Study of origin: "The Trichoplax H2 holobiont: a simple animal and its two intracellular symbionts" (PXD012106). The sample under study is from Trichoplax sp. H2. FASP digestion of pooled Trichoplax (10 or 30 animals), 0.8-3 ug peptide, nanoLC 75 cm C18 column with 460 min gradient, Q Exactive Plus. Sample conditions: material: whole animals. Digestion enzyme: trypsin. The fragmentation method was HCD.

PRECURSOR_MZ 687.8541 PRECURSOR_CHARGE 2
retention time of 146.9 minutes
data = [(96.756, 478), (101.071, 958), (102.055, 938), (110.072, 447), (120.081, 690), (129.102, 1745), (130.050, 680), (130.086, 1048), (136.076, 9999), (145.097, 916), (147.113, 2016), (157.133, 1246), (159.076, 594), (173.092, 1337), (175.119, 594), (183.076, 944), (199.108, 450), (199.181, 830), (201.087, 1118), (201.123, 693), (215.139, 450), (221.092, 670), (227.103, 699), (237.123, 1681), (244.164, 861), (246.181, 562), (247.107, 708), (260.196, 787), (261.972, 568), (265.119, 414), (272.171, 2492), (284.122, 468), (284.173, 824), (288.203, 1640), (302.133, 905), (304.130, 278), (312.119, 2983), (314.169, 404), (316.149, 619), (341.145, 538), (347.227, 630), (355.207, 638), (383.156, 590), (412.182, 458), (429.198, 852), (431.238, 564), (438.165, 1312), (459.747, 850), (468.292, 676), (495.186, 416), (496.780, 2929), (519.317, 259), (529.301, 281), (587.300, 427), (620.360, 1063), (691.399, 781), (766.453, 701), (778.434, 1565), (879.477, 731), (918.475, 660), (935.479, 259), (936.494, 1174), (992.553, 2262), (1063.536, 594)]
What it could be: {"[Gln->pyro-Glu]-QAEAPENAILAHK": "99%"}
PTMs: cyclisation to pyroglutamate on the N-terminus
Precursor error: -0.2 ppm
Explained intensity: 32%
Protein: von Willebrand factor A domain-containing protein 8 (TRIADDRAFT_52086, B3RLQ7)
Order not shown by the fragments: Q1-A2, P5-E6, N7-I9
Assigned peaks:
- y1, 147.113
- y2, 284.173
- y3, 355.207
- y4, 468.292
- y7, 766.453
- y9, 992.553
- y9++, 496.780
- b2, 183.076
- b3, 312.119
- b4, 383.156
- y1-H2O, 129.102
- y1-NH3, 130.086
- a3, 284.122
- internal-PEN, 341.145
- internal-APEN, 412.182
- imm. Q, 101.071
- imm. E, 102.055
- imm. H, 110.072